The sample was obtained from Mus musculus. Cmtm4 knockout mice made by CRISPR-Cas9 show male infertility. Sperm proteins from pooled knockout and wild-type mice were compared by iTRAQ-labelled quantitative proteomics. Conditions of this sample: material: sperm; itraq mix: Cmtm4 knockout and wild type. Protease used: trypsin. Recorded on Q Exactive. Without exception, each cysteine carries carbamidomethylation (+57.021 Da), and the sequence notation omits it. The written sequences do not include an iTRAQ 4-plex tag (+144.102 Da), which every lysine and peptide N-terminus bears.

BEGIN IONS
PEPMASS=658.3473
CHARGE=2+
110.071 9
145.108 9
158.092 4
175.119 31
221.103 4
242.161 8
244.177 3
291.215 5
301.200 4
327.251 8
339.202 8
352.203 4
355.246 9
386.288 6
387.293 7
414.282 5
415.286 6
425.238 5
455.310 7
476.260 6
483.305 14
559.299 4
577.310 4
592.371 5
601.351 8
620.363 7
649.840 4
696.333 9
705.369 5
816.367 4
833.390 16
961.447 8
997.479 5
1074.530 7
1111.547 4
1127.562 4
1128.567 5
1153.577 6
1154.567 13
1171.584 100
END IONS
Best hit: PLQHTQYER - 0.99
Modified residues: only the fixed ones | Chemical formula: C55[13C]3H90N17[15N]O17 | Monoisotopic mass: 1314.6802 Da | Error: -0.1 ppm | Explained intensity: 44% | Cleavages seen: 6 of 8 | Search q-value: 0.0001 | Source protein: Dolichyl-diphosphooligosaccharide--protein glycosyltransferase 48 kDa subunit (Ddost, O54734) | Position in protein: 397-405 | Neutral mass: 1314.680 Da
Fragment ions: 175.119 (y1 +R) | 696.333 (y5) | 833.390 (y6 +H) | 961.447 (y7 +Q) | 1074.530 (y8 +L) | 242.161 (b1 +P) | 355.246 (b2 +L) | 483.305 (b3 +Q) | 620.363 (b4 +H) | 425.238 (b6²⁺ +TQ) | 158.092 (y1-NH3) | 816.367 (y6-NH3) | 352.203 (b5-H2O²⁺) | 327.251 (a2) | 455.310 (a3) | 592.371 (a4) | 649.840 (precursor-NH3²⁺) | 110.071 (imm H) | 145.108 (whole tag)